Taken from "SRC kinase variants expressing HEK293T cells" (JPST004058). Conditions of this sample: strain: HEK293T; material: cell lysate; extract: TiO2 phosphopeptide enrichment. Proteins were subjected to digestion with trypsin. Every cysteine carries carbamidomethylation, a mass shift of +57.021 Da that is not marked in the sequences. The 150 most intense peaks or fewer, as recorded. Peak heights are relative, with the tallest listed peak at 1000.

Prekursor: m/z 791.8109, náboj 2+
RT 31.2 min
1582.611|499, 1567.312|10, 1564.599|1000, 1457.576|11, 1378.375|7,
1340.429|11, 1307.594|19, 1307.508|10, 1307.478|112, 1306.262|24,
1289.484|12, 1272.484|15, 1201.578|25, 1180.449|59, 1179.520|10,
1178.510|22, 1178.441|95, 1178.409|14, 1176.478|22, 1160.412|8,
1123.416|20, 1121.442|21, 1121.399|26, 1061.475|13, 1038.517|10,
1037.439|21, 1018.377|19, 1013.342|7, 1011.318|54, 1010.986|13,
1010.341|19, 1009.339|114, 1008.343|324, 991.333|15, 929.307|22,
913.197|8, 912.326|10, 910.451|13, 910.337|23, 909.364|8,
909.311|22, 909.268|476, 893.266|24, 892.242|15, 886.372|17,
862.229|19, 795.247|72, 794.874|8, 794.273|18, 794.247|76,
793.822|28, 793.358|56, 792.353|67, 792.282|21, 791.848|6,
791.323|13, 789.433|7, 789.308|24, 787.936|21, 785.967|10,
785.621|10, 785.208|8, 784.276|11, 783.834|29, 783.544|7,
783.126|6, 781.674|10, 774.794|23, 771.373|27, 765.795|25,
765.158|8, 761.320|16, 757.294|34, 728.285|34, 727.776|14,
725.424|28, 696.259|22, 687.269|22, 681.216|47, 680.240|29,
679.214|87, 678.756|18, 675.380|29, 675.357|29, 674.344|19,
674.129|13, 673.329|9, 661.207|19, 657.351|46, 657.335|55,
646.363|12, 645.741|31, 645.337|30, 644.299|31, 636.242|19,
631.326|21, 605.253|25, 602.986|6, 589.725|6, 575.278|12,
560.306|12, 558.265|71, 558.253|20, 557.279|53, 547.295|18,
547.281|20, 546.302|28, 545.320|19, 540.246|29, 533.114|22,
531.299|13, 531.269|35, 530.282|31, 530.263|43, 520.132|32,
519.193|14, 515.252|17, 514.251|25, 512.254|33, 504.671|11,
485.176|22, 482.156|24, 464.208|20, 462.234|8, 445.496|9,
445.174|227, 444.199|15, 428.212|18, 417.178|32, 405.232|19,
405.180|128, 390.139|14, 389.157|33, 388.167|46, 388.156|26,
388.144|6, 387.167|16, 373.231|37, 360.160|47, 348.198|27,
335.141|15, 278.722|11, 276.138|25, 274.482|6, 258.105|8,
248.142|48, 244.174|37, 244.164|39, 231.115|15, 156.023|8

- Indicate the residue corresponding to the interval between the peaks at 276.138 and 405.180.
  Gap 129.042: glutamate (E), residue mass 129.043.

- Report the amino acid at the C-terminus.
  Residue: lysine (K).

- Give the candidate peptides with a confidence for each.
  QFEGLVDDCEY(ph)K [0.99]

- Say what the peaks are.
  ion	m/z
y_2	390.139
y_3	519.193
y_4	679.214
y_5	794.247
y_6	909.268
y_7	1008.343
y_7++	504.671
y_8	1121.442
y_9	1178.441
y_9++	589.725
y_10	1307.478
y_11++	727.776
b_2	276.138
b_3	405.180
b_5	575.278
b_6	674.344
y_4-H2O	661.207
y_6-NH3	892.242
y_9-H2O	1160.412
y_10-H2O	1289.484
y_10-NH3++	645.741
b_3-H2O	387.167
b_3-NH3	388.156
b_4-NH3	445.174
b_5-H2O	557.279
b_5-NH3	558.253
b_6-NH3	657.335
b_7-H2O	771.373
a_2	248.142
precursor	1582.611
internal-DDCE	520.132
y_5 iso1	795.247
y_7 iso1	1009.339
y_7 iso2	1010.341